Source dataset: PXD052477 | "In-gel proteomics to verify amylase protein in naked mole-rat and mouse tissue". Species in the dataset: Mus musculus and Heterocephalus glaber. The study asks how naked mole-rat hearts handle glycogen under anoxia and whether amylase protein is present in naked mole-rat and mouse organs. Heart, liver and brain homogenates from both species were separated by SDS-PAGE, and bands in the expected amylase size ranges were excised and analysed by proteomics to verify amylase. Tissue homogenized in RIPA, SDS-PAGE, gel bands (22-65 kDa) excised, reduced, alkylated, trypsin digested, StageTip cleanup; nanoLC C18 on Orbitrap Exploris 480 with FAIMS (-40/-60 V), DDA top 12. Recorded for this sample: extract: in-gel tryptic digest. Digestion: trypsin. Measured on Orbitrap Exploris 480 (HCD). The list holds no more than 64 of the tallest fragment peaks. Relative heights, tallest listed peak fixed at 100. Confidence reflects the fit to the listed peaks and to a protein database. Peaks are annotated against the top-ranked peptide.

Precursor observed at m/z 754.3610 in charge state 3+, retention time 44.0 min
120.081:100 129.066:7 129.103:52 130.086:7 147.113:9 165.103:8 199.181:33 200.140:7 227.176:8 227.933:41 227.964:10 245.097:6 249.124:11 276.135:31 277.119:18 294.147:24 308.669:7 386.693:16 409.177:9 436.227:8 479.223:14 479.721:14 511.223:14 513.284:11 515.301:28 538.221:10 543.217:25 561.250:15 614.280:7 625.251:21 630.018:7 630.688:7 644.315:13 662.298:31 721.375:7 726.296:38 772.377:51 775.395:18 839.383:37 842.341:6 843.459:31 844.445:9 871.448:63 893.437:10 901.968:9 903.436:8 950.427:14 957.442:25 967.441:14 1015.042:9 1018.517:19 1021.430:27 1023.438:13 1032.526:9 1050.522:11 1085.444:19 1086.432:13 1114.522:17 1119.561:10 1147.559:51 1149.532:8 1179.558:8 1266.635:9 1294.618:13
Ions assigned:
147.113 y1
294.147 y2
409.177 y3
538.221 y4
625.251 y5
726.296 y6
839.383 y7
967.441 y8
513.284 b4
644.315 b5
772.377 b6
386.693 b6++
871.448 b7
436.227 b7++
1018.517 b8
1147.559 b9
1294.618 b10
129.103 y1-H2O
130.086 y1-NH3
277.119 y2-NH3
561.250 y5-CH4SO
662.298 y6-CH4SO
1179.558 y10-CH4SO
1119.561 a9
1266.635 a10
276.135 int FQ
120.081 immonium F
Assignment: IRENMQVFEFQLTSEDM[+15.9949]K, 99%
Mods: oxidation on M17; Molecular formula: C97H153N25O33S2; Calculated mass: 2260.0504 Da; Precursor mass error: +4.8 ppm; Source protein: Aldo-keto reductase family 1 member C1 homolog isoform X1 (LOC101719086, A0AAX6PTS7); Position in protein: 284-301; Organism: Heterocephalus glaber; Stretches of unproven order: I1-N4